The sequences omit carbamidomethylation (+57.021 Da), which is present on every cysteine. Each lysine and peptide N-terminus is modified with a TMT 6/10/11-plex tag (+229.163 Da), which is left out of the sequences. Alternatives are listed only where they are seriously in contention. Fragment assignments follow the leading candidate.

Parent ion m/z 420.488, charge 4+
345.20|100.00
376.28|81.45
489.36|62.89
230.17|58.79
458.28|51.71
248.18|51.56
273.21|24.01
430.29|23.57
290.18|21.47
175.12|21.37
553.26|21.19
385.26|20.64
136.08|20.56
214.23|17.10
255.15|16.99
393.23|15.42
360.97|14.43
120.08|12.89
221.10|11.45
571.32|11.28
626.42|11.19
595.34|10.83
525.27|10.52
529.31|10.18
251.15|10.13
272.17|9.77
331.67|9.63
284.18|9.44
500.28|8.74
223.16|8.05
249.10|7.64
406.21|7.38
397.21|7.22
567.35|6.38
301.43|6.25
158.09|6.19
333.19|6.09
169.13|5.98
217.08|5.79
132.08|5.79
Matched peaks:
376.28,y(1) +K
489.36,y(2) +L
626.42,y(3) +H
345.20,b(1) +D
458.28,b(2) +L
595.34,b(3) +H
406.21,b(5)²⁺ +TD
397.21,b(5)-H2O²⁺
430.29,a(2)
567.35,a(3)
217.08,internal TD
223.16,internal LH-CO
251.15,internal LH
230.17,whole tag
Peptide candidates: {"DLHTDNQHLK": "99%"}
Intensity explained: 54%
Cleavages seen: 7 of 9
Protein: CDK5 regulatory subunit-associated protein 2 (Cdk5rap2, Q8K389)
Taxon: Mus musculus

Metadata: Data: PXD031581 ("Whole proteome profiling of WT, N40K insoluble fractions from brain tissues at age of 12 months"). Biological source: Mus musculus. Experimental condition: run type: fraction series; material: hippocampus; time: 12 months of age; extract: RIPA-insoluble fraction (8 M urea, 2% SDS); tmt mix: wild type and N40K transgenic; fraction: 35. Cleavage enzyme: trypsin. The instrument in this experiment was Q Exactive HF; ions were fragmented by HCD.